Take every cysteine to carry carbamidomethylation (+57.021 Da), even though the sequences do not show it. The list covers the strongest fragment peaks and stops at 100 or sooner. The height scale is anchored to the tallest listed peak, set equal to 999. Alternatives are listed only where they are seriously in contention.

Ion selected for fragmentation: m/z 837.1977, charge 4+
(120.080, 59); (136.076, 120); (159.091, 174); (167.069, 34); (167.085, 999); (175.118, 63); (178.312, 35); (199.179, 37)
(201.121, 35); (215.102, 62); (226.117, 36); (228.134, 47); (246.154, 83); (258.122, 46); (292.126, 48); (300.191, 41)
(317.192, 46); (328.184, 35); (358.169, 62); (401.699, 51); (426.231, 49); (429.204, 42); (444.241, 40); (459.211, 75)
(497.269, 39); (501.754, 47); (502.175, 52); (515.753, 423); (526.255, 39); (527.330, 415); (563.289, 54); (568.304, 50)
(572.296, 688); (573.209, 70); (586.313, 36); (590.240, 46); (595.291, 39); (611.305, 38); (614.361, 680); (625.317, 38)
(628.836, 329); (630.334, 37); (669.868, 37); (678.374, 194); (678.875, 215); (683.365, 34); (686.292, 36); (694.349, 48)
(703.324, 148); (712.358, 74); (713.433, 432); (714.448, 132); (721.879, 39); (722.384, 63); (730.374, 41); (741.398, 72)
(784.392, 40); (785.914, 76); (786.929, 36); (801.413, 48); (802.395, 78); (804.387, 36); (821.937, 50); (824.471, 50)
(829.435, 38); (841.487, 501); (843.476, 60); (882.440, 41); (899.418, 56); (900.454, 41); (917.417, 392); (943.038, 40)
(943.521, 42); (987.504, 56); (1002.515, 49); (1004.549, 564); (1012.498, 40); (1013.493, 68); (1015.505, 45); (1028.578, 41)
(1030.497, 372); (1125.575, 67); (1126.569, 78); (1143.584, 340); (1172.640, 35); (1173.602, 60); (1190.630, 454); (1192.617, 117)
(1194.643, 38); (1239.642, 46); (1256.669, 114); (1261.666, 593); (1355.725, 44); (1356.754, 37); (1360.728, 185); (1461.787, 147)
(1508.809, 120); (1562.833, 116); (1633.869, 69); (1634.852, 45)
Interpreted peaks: 614.361 (y6), 1261.666 (y11), 1004.549 (y9), 841.487 (y8), 1190.630 (y10), 713.433 (y7), 527.330 (y5), 917.417 (b8), 1030.497 (b9), 1143.584 (b10), 1360.728 (y12), 159.091 (W immonium), 703.324 (b6), 1461.787 (y13), 136.076 (Y immonium), 1562.833 (y14), 1256.669 (b11), 246.154 (y2), 802.395 (b7), 1126.569 (b10-NH3), 573.209 (b5-NH3), 1633.869 (y15), 1125.575 (b10-H2O), 175.118 (y1), 722.384 (y13-H2O^2+), 215.102 (internal VD), 1173.602 (y10-NH3), 899.418 (b8-H2O), 987.504 (y20-NH3^2+), 502.175 (b4-NH3), 824.471 (y8-NH3), 292.126 (internal YQ), 228.134 (internal QV), 317.192 (y3), 1239.642 (b11-NH3), 258.122 (internal WA), 590.240 (b5), 1355.725 (b12), 300.191 (internal LVS), 1012.498 (b9-H2O), 784.392 (b7-H2O), 686.292 (b6-NH3), 201.121 (internal TV), 328.184 (internal LVD)
Likeliest peptide: QM(ox)GWALVDLLLVSGAAAATTVAWYQVSPLAAR (prob. 0.99)
Calculated mass: 3344.7591 Da
Error: +0.8 ppm
Intensity explained: 57%
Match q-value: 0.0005
Protein's organism: Homo sapiens
Measured neutral mass: 3344.762 Da
Order not shown by the fragments: Q1-A5, S13-A17, P28-L29

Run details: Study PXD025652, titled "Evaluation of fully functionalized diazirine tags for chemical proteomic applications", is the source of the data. organism=Homo sapiens. Digestion was done with trypsin. Spectra were recorded on Orbitrap Fusion Lumos using HCD fragmentation.